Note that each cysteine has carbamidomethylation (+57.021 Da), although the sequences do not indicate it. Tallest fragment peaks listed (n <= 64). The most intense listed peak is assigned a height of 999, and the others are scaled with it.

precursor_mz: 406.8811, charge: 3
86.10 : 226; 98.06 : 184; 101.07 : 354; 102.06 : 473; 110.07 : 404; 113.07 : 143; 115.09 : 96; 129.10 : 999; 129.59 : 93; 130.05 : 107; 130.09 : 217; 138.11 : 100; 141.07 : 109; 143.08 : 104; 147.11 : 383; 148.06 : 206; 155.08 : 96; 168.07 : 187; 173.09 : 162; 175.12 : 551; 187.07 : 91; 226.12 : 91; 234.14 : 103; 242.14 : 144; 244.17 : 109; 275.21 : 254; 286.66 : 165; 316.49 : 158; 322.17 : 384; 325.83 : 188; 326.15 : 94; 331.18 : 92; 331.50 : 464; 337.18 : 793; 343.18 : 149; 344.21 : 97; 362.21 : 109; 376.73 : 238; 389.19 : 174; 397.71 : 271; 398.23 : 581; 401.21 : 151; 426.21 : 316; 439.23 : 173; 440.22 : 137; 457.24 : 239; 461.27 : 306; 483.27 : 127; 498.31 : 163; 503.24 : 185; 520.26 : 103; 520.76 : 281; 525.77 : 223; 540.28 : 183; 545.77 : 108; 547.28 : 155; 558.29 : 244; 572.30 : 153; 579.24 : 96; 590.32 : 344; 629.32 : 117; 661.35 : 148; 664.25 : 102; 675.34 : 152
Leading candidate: KAAADTAEAN(deam)KK
Assignment confidence: 98%
Calculated mass: 1217.6252 Da | Error: -3.0 ppm | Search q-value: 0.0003 | Order taken from the database: A2-D5, A9-N10
Peak assignments: 147.11: y1 | 275.21: y2 | 138.11: y2^2 | 461.27: y4 | 590.32: y5 | 661.35: y6 | 331.18: y6^2 | 545.77: y11^2 | 457.24: b5 | 558.29: b6 | 629.32: b7 | 129.10: y1-H2O | 130.09: y1-NH3 | 129.59: y2-NH3^2 | 572.30: y5-H2O | 286.66: y5-H2O^2 | 322.17: y6-H2O^2 | 439.23: b5-H2O | 440.22: b5-NH3 | 540.28: b6-H2O | 102.06: E immonium

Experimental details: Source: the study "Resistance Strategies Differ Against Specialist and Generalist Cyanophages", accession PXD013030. Sample details: organism: Synechococcus; treatment: cyanophage infection. Digestion protease: trypsin. Instrument: Q Exactive (fragmentation by HCD).